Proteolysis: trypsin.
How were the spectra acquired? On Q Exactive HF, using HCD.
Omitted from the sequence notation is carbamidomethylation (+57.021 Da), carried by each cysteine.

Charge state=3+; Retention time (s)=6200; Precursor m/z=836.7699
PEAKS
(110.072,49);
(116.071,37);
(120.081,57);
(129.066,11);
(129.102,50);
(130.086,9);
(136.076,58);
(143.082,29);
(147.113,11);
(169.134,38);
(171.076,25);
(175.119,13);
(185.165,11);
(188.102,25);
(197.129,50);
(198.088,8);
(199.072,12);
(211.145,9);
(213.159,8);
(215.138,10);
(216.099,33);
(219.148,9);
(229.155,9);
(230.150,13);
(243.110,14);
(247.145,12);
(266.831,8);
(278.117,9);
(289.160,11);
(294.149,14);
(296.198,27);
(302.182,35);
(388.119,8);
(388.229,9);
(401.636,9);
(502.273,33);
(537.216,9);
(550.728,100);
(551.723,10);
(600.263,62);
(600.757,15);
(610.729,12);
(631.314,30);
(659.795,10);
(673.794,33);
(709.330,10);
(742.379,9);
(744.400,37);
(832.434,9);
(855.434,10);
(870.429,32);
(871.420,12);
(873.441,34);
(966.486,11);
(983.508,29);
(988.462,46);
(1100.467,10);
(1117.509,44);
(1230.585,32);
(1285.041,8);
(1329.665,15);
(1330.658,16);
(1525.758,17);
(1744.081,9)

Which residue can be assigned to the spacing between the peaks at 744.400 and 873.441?
A gap of 129.041 fits glutamate (E), residue mass 129.043.

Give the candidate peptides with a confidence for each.
AKDALENQIPVVIEDEIENVNR [99%]

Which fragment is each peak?
175.119 is y1; 289.160 is y2; 388.229 is y3; 502.273 is y4; 631.314 is y5; 744.400 is y6; 873.441 is y7; 988.462 is y8; 1117.509 is y9; 1230.585 is y10; 1329.665 is y11; 1525.758 is y13; 742.379 is b7; 870.429 is b8; 983.508 is b9; 855.434 is y7-H2O; 1100.467 is y9-NH3; 966.486 is b9-NH3; 296.198 is PVV internal; 1330.658 is y11 M+1

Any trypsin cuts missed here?
1; cleavage was missed after K2.

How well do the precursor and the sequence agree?
theoretical_mz=836.7695; error=+0.4 ppm.